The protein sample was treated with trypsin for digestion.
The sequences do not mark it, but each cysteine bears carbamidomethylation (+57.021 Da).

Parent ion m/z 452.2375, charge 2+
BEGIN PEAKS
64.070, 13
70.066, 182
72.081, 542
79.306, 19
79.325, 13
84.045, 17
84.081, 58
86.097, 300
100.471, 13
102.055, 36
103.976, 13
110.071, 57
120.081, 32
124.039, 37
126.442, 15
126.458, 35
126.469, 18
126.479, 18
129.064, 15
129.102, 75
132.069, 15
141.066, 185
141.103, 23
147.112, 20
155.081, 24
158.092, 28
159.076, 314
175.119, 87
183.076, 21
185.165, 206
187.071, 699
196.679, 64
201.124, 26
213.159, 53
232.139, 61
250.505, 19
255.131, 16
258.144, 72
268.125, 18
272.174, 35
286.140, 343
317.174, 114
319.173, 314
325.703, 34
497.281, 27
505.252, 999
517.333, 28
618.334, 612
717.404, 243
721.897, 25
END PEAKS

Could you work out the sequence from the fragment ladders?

Precursor at m/z 452.2375 and 2+, hence neutral mass 902.460 Da.

We read the y series from the C-terminus, starting from water plus a proton (19.018):
y1 175.119: +156.101 = R
y2 232.139: +57.020 = G
y3 319.173: +87.034 = S
y4 505.252: +186.079 = W
y5 618.334: +113.082 = L/I
y6 717.404: +99.070 = V
What remains between the final y ion and the whole peptide (MH+)? 186.06 = tentatively W, or A + D, or E + G, order unknown

b ions: N-terminus first, starting mass one proton (1.007):
b(n) 187.071: +186.064 = tentatively W, or A + D, or E + G, order unknown
b(n) 286.140: +99.069 = V

Together the steps give <186.064>VLWSGR, with each open stretch written as its mass. Any L could be I.

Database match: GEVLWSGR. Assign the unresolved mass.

186.064 = GE (calculated 186.064)
The whole peptide comes to 902.461 Da, against 902.460 measured.

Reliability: 99%
Annotation:
- immonium V, 72.08
- immonium E-H2O, 84.05
- immonium L/I, 86.10
- immonium E, 102.06
- y1-NH3, 158.09
- a2, 159.08
- y1, 175.12
- int VL-CO, 185.17
- b2, 187.07
- int VL, 213.16
- y2, 232.14
- a3, 258.14
- b3, 286.14
- y3, 319.17
- y4, 505.25
- y5, 618.33
- y6, 717.40